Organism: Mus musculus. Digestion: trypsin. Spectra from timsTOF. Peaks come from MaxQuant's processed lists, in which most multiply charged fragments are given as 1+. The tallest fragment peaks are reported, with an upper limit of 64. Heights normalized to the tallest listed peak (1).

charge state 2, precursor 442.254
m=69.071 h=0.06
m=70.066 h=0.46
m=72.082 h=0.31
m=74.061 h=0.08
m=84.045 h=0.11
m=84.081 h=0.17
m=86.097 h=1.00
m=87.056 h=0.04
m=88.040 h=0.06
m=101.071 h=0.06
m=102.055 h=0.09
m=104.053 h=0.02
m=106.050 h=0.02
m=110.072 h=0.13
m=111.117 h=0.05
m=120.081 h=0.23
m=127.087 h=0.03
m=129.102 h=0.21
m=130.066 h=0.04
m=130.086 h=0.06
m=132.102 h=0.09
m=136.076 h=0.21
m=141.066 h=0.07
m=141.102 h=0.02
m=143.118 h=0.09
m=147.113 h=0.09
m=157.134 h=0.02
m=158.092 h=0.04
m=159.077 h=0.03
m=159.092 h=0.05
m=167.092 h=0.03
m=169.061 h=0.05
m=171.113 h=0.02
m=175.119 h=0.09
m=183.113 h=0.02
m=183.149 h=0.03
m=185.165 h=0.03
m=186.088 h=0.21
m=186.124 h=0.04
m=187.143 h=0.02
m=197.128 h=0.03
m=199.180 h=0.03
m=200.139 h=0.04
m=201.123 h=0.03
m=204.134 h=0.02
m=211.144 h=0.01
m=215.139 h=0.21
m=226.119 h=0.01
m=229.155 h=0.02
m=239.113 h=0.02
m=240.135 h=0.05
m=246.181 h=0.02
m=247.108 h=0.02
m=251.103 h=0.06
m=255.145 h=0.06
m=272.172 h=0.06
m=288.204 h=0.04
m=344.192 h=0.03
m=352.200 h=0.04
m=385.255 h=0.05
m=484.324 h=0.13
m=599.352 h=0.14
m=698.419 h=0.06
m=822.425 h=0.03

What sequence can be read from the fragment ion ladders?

Precursor: m/z 442.254; charge: 2+; neutral mass: 882.493 Da.

y-ion series, C-terminus onward, starting at 19.018 (water plus a proton):
y1 175.119: +156.101 = R
y2 272.172: +97.053 = P
y3 385.255: +113.083 = L/I
y4 484.324: +99.069 = V
y5 599.352: +115.028 = D
y6 698.419: +99.067 = V
Step from the final y ion to the whole peptide (MH+): 185.08 = a gap that could be A + N, or G + Q

That gives {185.08}VDVLPR; these steps do not settle the rest. Each L may be isoleucine.

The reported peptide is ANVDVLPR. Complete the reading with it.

AN weighs 185.080, for the gap of 185.08.
Peptide mass: 882.492 Da (calculated).

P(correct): 0.99
Assignments:
immonium P: 70.066
immonium V: 72.082
immonium L/I: 86.097
immonium N: 87.056
immonium D: 88.040
a(2): 158.092
b(2)-NH3: 169.061
y(1): 175.119
int LP-CO: 183.149
b(2): 186.088
int LP: 211.144
y(2)-NH3: 255.145
y(2): 272.172
y(3): 385.255
y(4): 484.324
y(5): 599.352
y(6): 698.419